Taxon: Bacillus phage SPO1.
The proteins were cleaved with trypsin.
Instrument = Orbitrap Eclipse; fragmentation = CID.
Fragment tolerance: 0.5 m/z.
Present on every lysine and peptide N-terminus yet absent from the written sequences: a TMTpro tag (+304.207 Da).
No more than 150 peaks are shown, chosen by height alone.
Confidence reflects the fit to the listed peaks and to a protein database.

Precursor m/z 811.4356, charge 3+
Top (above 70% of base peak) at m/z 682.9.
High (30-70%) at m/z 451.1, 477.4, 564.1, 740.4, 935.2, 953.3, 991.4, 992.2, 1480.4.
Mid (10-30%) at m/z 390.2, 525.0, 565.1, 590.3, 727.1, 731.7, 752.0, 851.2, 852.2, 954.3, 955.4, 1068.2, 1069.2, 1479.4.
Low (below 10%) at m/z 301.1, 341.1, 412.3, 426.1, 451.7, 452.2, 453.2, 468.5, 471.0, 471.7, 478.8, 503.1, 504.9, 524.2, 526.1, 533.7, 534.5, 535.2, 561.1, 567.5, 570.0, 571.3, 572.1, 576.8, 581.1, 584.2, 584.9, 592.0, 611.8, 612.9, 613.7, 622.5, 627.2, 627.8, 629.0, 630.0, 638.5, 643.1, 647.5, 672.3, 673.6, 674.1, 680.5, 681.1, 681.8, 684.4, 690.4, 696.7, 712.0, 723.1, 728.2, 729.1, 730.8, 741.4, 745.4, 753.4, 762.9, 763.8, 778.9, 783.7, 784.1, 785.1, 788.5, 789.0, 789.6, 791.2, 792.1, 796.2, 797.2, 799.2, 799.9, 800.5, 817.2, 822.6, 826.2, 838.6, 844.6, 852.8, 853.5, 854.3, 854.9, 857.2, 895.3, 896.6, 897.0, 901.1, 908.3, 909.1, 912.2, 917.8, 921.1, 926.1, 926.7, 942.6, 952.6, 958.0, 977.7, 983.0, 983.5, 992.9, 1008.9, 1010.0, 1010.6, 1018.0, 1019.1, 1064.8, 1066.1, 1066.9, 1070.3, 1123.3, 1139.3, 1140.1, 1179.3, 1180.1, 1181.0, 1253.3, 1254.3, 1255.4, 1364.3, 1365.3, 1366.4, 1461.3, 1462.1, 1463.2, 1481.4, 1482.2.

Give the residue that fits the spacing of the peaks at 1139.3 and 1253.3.
Here the gap is 114.0, a match for asparagine (N) with its residue mass of 114.0.

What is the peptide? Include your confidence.
#1 M(+15.99)GATAVGTGLNADPEYIK | 99%

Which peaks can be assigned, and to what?
y1 (451.1); y5^2 (477.4); b9-H2O^2 or b9-NH3^2 (525.0); y2 (564.1); y2 M+1 (565.1); b10^2 (590.3); b4 (681.1); b12^2 (682.9); y3 (727.1); y3 M+1 (728.2); b13^2 (740.4); b5 (752.0); y12^2 (791.2); b6 (851.2); b6 M+1 (852.2); b15^2 (853.5); y15^2 (926.7); b16^2 or y5-H2O (935.2); y5 (953.3); y5 M+1 (954.3); b17^2 or y17^2 (991.4); b9 (1066.1); y6 (1068.2); y6 M+1 (1069.2); y7 (1139.3); b10 (1179.3); y8 (1253.3); y8 M+1 (1254.3); b12 (1364.3); b13 (1479.4)

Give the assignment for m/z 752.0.
m/z 752.0 corresponds to b5, i.e. the first 5 residues (MGATA), charge 1+.

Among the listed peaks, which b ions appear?
b4, b5, b6, b9, b10, b12, b13 and b15.

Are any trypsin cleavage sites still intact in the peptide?
None were missed.

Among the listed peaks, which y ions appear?
y1, y2, y3, y5, y6, y7, y8, y12 and y15.